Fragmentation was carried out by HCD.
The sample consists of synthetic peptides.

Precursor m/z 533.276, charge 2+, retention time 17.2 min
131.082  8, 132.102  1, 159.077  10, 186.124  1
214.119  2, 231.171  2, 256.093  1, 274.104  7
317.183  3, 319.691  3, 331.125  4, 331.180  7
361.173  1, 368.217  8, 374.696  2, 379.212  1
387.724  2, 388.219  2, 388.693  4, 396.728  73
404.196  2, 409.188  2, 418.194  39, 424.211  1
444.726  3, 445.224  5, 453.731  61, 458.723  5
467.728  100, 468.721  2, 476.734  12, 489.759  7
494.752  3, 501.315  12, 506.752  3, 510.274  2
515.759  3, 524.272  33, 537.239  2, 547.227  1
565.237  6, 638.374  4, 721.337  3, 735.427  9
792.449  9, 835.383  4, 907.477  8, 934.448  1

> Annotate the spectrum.
y1 = 132.102, y2 = 231.171, y4 = 501.315, y5 = 638.374, y5^2 = 319.691, y6 = 735.427, y6^2 = 368.217, y7 = 792.449, y7^2 = 396.728, y8 = 907.477, y9^2 = 489.759, b2 = 159.077, b3 = 274.104, b4 = 331.125, b6 = 565.237, b7 = 721.337, b7^2 = 361.173, b8 = 835.383, b8^2 = 418.194, b9 = 934.448, b9^2 = 467.728, y7-17^2 = 388.219, b3-18 = 256.093, b6-18 = 547.227, b8-18^2 = 409.188, b9-18^2 = 458.723, a2 = 131.082, a6 = 537.239, parent-18^2 = 524.272, internal NV-28 = 186.124, internal NV = 214.119

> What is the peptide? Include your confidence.
SADGPHRNVL
Match confidence: firm

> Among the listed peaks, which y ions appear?
y1, y2, y4, y5, y6, y7, y8 and y9.

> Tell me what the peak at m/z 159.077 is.
m/z 159.077 represents b2, namely the first 2 residues (SA), charge 1+.

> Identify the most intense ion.
The m/z 467.728 peak is b9^2, meaning the first 9 residues (SADGPHRNV), charge 2+.

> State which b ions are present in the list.
b2, b3, b4, b6, b7, b8 and b9.